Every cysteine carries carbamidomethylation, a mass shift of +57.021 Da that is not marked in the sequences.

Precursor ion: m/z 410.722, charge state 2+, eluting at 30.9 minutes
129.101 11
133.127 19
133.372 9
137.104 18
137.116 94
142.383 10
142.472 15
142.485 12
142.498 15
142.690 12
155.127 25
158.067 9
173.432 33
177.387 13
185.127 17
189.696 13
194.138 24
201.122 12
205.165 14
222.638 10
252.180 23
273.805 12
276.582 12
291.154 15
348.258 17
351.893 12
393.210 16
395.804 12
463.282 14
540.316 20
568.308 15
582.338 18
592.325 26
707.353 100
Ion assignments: y1-18 at 137.12, y1 at 155.13, a2 at 201.12, y3 at 348.26, y4 at 463.28, y5 at 592.33, y6 at 707.35
Proposed sequence: IDEDGK[+8.0142]K[+8.0142]
ID confidence: 0.85
Alternatives: LDEDGK[+8.0142]K[+8.0142] - 0.10
Chemical formula: C21[13C]12H57N5[15N]4O14; Calculated mass: 819.4309 Da; Bonds covered: 5 of 6; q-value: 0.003; Neutral mass: 819.429 Da

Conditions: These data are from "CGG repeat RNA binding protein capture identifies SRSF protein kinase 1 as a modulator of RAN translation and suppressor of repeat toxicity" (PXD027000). The sample was sourced from Homo sapiens. Conditions of this sample: strain: HEK293T; material: cells; extract: FLAG pull-down of PP7-tagged RNA. Protease used: trypsin. Spectra were acquired by HCD fragmentation; the instrument was Orbitrap Fusion.